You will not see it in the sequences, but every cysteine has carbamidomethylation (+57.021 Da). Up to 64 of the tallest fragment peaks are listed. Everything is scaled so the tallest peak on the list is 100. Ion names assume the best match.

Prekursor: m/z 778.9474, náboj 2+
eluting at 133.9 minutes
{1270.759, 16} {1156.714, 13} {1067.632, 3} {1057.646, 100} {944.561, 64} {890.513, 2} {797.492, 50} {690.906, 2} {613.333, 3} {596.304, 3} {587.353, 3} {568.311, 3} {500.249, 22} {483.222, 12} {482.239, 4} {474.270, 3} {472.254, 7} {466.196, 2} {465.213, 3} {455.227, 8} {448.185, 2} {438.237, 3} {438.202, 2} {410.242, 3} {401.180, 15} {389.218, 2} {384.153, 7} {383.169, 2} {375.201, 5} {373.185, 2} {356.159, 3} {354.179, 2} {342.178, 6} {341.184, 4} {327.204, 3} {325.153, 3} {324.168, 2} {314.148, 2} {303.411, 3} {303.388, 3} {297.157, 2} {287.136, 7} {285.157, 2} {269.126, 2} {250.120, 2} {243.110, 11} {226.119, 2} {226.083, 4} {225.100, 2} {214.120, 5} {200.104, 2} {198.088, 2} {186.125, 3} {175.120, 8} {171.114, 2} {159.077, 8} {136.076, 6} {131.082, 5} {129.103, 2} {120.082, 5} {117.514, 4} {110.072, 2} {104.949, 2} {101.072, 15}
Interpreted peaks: 175.120 y(1) | 375.201 y(3) | 474.270 y(4) | 587.353 y(5) | 797.492 y(7) | 944.561 y(8) | 1057.646 y(9) | 1156.714 y(10) | 1270.759 y(11) | 159.077 b(2) | 287.136 b(3) | 401.180 b(4) | 500.249 b(5) | 613.333 b(6) | 690.906 y(12)-H2O++ | 269.126 b(3)-H2O | 383.169 b(4)-H2O | 384.153 b(4)-NH3 | 482.239 b(5)-H2O | 483.222 b(5)-NH3 | 596.304 b(6)-NH3 | 131.082 a(2) | 373.185 a(4) | 472.254 a(5) | 171.114 int(VA) | 186.125 int(NV-CO) | 200.104 int(AQ) | 214.120 int(NV) | 243.110 int(QN) | 314.148 int(AQN) | 327.204 int(NVI) | 342.178 int(QNV) | 101.072 Imm-Q | 120.082 Imm-F
Interpretation: SAQNVIFPILVAER
How sure: secure, 99%
Modifications: none; Chemical formula: C71H117N19O20; Calculated mass: 1555.8722 Da; Intensity explained: 83%; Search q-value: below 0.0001; Species: Drosophila melanogaster; Observed mass: 1555.880 Da

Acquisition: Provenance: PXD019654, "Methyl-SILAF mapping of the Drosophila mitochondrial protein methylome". This one is from Drosophila melanogaster. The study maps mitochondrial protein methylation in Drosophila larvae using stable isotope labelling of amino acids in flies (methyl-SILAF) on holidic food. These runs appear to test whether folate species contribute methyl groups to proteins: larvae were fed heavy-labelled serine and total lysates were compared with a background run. The digestion used trypsin. MS/MS fragmentation: HCD.